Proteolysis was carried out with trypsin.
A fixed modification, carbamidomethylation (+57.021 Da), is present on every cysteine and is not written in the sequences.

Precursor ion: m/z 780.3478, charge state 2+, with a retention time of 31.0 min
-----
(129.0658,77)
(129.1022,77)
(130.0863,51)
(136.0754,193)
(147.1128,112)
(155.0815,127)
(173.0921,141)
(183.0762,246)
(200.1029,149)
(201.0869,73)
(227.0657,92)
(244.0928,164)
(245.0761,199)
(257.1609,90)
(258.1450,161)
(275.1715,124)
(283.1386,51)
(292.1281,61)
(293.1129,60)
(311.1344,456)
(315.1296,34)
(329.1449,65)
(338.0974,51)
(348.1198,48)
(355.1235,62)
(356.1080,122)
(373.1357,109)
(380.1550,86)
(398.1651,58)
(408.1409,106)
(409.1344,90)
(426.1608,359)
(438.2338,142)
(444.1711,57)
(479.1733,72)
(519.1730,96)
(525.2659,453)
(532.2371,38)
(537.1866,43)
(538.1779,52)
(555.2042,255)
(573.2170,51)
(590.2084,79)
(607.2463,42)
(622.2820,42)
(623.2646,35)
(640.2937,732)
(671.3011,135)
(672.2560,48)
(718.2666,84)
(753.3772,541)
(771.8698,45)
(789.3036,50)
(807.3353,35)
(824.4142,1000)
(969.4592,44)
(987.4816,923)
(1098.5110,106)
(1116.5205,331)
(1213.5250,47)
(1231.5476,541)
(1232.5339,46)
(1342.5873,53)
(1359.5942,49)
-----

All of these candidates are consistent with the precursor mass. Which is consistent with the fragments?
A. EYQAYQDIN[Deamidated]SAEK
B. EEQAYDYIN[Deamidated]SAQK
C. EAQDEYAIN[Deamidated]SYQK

The answer is C. Count the b and y ions that match: 3 for A, 3 for B and 15 for C.

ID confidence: confident
Fragment ions:
y1 147.1128
y2 275.1715
y3 438.2338
y4 525.2659
y5 640.2937
y6 753.3772
y7 824.4142
y8 987.4816
y9 1116.5205
y10 1231.5476
y11 1359.5942
b2 201.0869
b3 329.1449
b4 444.1711
b5 573.2170
y1-H2O 129.1022
y1-NH3 130.0863
y2-H2O 257.1609
y2-NH3 258.1450
y5-H2O 622.2820
y5-NH3 623.2646
y8-H2O 969.4592
y9-H2O 1098.5110
y11-NH3 1342.5873
y11-H2O^2+ 671.3011
b2-H2O 183.0762
b3-H2O 311.1344
b4-H2O 426.1608
b5-H2O 555.2042
b6-H2O 718.2666
b7-H2O 789.3036
a2 173.0921
internal AQ 200.1029
internal DE-H2O 227.0657
internal QD 244.0928
internal DE 245.0761
internal YQ 292.1281
internal EY 293.1129
internal AQD 315.1296
internal QDE-H2O 355.1235
internal QDE 373.1357
internal DEY 408.1409
internal DEYA 479.1733
Y immonium 136.0754